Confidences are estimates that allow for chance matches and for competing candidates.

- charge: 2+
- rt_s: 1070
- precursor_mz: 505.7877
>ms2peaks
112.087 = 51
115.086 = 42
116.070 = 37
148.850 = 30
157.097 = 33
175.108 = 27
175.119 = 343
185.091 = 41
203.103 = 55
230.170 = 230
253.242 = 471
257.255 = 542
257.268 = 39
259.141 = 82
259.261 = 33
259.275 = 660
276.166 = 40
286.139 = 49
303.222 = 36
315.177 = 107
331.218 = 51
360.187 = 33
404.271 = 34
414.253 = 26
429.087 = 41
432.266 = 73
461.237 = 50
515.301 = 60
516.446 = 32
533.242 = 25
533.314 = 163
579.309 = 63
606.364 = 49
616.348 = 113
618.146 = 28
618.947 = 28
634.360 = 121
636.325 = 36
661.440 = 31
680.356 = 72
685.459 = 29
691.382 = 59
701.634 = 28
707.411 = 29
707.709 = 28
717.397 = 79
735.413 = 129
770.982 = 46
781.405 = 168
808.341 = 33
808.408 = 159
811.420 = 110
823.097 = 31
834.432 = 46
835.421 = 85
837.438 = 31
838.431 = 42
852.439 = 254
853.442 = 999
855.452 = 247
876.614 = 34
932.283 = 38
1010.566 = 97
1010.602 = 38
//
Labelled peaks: imm. R-NH3 = 112.09, y1+ = 175.12, whole tag = 230.17, y2-NH3+ = 259.14, y2+ = 276.17, a1+ = 303.22, b1+ = 331.22, y3-NH3+ = 360.19, a2+ = 404.27, b2-H2O+ = 414.25, b2+ = 432.27, y4-NH3+ = 461.24, b3-H2O+ = 515.30, b3+ = 533.31, y5+ = 579.31, a4+ = 606.36, b4-H2O+ = 616.35, b4+ = 634.36, y6+ = 680.36, a5+ = 707.41, b5-H2O+ = 717.40, b5+ = 735.41, p+ = 1010.57
Top hit: [TMT6plex]-TTTTTTR (0.99)
Precursor error: +0.2 ppm | Order taken from the database: none

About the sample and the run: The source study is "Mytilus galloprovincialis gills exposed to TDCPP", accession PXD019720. Material from Mytilus galloprovincialis was analysed. Experimental condition: run type: fraction series; material: gills; mixed conditions: control, solvent control (acetone) and TDCPP 10 µg/L at 7 and 28 days; extract: high pH reversed-phase peptide fraction; fraction: fraction 2. The protein sample was treated with trypsin for digestion. Note that the instrument was LTQ Orbitrap Elite.